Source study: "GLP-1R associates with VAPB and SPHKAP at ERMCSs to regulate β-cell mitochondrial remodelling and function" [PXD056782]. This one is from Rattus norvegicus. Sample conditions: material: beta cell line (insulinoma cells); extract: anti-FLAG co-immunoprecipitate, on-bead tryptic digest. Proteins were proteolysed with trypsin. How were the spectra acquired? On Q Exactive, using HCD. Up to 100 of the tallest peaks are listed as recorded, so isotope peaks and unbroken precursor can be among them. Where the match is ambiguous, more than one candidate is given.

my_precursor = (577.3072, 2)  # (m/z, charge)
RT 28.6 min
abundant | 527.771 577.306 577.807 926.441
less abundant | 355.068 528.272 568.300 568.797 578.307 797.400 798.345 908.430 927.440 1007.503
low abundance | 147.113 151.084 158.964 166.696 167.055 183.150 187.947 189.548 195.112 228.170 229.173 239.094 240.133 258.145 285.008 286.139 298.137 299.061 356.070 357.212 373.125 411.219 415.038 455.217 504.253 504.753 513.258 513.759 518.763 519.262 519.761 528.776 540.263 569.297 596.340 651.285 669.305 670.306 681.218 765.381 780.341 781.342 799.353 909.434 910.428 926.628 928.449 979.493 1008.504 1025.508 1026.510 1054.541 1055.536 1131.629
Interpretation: VKEKEELEK + a sodium ion in place of a proton (+21.982 Da) (site open)
Match probability: 90%
Measured neutral mass: 1152.600 Da
What each peak is: 577.306 = precursor++, 577.807 = precursor++ iso1, 926.441 = y7, 527.771 = y8++, 578.307 = precursor++ iso2, 927.440 = y7 iso1, 1007.503 = b8, 528.272 = y8++ iso1, 568.300 = precursor-H2O++, 797.400 = y6, 908.430 = y7-H2O, 568.797 = precursor-H2O++ iso1, 1008.504 = b8 iso1, 569.297 = precursor-H2O++ iso2, 1054.541 = y8, 669.305 = y5, 909.434 = y7-H2O iso1, 147.113 = y1, 519.262 = y8-NH3++, 1055.536 = y8 iso1, 928.449 = y7 iso2, 228.170 = b2, 518.763 = y8-H2O++, 528.776 = y8++ iso2, 240.133 = internal KE-H2O, 504.253 = b8++, 411.219 = y3, 519.761 = y8-NH3++ iso1, 670.306 = y5 iso1, 540.263 = y4, 258.145 = internal KE, 357.212 = b3, 504.753 = b8++ iso1, 298.137 = y2, 229.173 = b2 iso1, 596.340 = b5-H2O